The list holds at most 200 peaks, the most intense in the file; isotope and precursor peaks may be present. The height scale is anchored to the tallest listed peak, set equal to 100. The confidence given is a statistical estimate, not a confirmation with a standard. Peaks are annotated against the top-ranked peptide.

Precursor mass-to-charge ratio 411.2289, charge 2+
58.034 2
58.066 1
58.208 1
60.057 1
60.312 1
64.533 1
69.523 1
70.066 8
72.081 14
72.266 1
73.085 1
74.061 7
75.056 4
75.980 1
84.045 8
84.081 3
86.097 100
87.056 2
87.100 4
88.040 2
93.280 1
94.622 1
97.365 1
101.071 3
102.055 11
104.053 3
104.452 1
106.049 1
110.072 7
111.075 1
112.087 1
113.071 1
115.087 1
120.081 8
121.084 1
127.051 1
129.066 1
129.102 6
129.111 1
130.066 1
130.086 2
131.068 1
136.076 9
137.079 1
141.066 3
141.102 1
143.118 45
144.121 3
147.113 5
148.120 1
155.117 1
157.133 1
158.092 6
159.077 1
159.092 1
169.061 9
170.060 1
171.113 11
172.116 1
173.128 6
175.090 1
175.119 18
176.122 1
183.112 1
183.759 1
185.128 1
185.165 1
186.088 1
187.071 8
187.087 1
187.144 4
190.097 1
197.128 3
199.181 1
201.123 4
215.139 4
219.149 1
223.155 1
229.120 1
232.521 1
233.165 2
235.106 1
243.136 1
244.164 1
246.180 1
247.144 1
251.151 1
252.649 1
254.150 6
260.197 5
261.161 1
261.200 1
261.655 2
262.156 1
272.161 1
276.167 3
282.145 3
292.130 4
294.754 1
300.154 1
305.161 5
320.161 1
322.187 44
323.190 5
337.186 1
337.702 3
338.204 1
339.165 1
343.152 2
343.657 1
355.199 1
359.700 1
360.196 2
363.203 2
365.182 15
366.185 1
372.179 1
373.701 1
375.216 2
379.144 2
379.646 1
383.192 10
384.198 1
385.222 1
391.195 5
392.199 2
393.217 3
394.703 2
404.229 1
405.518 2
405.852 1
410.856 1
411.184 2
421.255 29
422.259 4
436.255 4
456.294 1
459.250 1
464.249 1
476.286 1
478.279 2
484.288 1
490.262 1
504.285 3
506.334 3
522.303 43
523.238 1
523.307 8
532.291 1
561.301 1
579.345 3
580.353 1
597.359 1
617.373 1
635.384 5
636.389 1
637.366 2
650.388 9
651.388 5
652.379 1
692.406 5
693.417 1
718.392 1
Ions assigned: 175.119 (y1); 322.187 (y2); 421.255 (y3); 522.303 (y4); 261.655 (y4^2); 635.384 (y5); 692.406 (y6); 187.071 (b2); 300.154 (b3); 158.092 (y1-17); 305.161 (y2-17); 404.229 (y3-17); 252.649 (y4-18^2); 617.373 (y5-18); 337.702 (y6-18^2); 169.061 (b2-18); 282.145 (b3-18); 383.192 (b4-18); 102.055 (a1); 159.077 (a2); 272.161 (a3); 143.118 (int GL-28); 171.113 (int GL); 173.128 (int TV-28); 183.112 (int TV-18); 187.144 (int LT-28); 197.128 (int LT-18); 201.123 (int TV); 215.139 (int LT); 219.149 (int VF-28); 247.144 (int VF); 72.081 (immonium V); 74.061 (immonium T); 84.045 (immonium E-18); 86.097 (immonium L/I); 112.087 (immonium R-17); 120.081 (immonium F); 73.085 (immonium V isotope); 87.100 (immonium L/I isotope); 121.084 (immonium F isotope); 144.121 (int GL-28 isotope); 172.116 (int GL isotope); 176.122 (y1 isotope); 262.156 (y4^2 isotope); 323.190 (y2 isotope); 338.204 (y6-18^2 isotope); 384.198 (b4-18 isotope); 422.259 (y3 isotope); 523.307 (y4 isotope); 636.389 (y5 isotope)
First choice: EGLTVFR (confidence 0.99)
PTMs: none; Mass error: -1.3 ppm; Explained intensity: 70%; Cleavages seen: 6 of 6; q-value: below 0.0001; Observed mass: 820.443 Da

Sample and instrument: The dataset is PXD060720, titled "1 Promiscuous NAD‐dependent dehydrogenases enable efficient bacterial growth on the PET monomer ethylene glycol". The sample was sourced from Paracoccus denitrificans SD1. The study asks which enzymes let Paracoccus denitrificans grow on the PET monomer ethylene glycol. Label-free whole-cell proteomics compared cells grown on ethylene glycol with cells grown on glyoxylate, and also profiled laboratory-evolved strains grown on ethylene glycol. Experimental condition: material: cells. The digest was prepared with trypsin. MS instrument: Orbitrap Exploris 480 | fragmentation: HCD.